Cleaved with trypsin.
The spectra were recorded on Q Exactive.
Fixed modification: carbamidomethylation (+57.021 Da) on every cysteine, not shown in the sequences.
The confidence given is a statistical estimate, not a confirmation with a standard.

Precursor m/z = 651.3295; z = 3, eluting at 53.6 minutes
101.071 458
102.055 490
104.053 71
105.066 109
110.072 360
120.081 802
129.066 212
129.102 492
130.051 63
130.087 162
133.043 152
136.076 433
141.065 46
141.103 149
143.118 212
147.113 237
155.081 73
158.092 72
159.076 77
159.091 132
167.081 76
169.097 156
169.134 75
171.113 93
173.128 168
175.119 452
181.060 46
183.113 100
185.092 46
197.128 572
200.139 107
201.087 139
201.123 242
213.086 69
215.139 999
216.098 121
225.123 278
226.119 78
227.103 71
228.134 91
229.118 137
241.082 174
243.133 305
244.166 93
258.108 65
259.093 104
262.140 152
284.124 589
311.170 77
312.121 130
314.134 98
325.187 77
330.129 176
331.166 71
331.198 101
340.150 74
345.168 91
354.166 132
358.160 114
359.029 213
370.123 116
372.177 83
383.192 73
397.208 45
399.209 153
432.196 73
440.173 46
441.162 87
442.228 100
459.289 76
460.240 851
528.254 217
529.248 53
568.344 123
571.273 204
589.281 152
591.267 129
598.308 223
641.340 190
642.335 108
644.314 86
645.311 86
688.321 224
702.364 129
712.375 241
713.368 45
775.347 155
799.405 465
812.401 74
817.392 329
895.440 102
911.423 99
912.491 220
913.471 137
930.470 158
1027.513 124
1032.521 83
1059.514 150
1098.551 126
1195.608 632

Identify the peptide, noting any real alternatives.
1. LSQEEAVPADLSALESHR (99%)

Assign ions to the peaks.
| m/z | ion |
|---|---|
| 1195.608 | y11 |
| 284.124 | int. PAD |
| 102.055 | imm E |
| 799.405 | y7 |
| 101.071 | imm Q |
| 175.119 | y1 |
| 110.072 | imm H |
| 201.123 | b2 |
| 712.375 | y6 |
| 598.308 | y11++ |
| 912.491 | y8 |
| 528.254 | y4 |
| 641.340 | y5 |
| 330.129 | int. EEA |
| 173.128 | a2 |
| 399.209 | y3 |
| 312.121 | int. EEA-H2O |
| 1098.551 | y10 |
| 1027.513 | y9 |
| 183.113 | b2-H2O |
| 911.423 | y17-NH3++ |
| 311.170 | b3-H2O |
| 812.401 | y15++ |
| 383.192 | int. VPAD |
| 158.092 | y1-NH3 |
| 397.208 | int. EAVP |
Probably co-isolated: EIEIDIEPTDK, 2+, precursor 651.33. Ions: y1 147.113, b2 243.133, y2 262.140, b3 372.177, y4 460.240, y5 589.281, y6 702.364, b6 713.368, y7 817.392, y9 1059.514